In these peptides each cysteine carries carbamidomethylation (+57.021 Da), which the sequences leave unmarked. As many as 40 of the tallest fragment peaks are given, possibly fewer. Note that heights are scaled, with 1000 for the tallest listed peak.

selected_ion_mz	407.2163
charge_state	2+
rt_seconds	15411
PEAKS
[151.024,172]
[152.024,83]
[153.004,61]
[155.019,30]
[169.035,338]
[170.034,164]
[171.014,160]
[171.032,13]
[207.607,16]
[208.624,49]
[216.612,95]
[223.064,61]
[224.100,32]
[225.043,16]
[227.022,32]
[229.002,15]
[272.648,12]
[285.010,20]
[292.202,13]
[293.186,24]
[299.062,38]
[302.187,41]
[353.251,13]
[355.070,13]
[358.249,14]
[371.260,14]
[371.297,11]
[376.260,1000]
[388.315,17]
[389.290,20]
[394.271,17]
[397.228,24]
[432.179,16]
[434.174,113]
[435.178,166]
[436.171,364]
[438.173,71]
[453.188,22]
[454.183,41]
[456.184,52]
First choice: KKTAT(+79.97)GK (about even, 55%); or other (about even, 45%)
Neutral mass: 812.418 Da
Explained peaks: 456.184: y4, 358.249: b3, 438.173: y4-H2O

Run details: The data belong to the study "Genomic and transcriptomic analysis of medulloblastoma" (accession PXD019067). Organism of origin: Mus musculus. Conditions of this sample: material: cerebellar neural progenitor cells (primary culture); extract: phosphopeptides. Digestion enzyme: trypsin. The peptides were measured on LTQ Orbitrap Elite.